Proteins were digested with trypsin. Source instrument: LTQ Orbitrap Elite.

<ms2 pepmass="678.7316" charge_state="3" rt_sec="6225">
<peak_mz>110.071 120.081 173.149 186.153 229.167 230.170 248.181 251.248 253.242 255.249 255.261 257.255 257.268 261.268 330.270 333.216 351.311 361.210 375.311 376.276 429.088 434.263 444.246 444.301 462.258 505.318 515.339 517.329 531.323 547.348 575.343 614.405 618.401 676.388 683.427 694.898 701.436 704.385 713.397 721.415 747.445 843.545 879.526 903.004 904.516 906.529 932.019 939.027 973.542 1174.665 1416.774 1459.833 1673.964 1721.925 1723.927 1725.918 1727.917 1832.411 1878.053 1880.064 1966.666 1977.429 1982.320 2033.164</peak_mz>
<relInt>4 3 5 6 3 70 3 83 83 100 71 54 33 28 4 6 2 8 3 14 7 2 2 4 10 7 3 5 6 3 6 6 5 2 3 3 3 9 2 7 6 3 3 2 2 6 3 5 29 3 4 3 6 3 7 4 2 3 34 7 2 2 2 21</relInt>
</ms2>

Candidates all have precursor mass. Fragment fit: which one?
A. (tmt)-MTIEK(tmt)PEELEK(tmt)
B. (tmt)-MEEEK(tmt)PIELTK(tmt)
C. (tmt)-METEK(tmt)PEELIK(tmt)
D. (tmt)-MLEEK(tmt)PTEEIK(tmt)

Candidate A. Matched b and y ions stand at 13 for A, 3 for B, 4 for C and 6 for D.

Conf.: very high, 99%
Ion assignments: 230.170 (tag ion), 333.216 (a1), 361.210 (b1), 376.276 (y1), 434.263 (a2), 444.246 (b2-H2O), 462.258 (b2), 505.318 (y2), 531.323 (b5^2), 547.348 (a3), 575.343 (b3), 618.401 (y3), 676.388 (a4), 704.385 (b4), 721.415 (y8-H2O^2), 747.445 (y4), 973.542 (y6), 1416.774 (b8), 1459.833 (y8), 1673.964 (y10)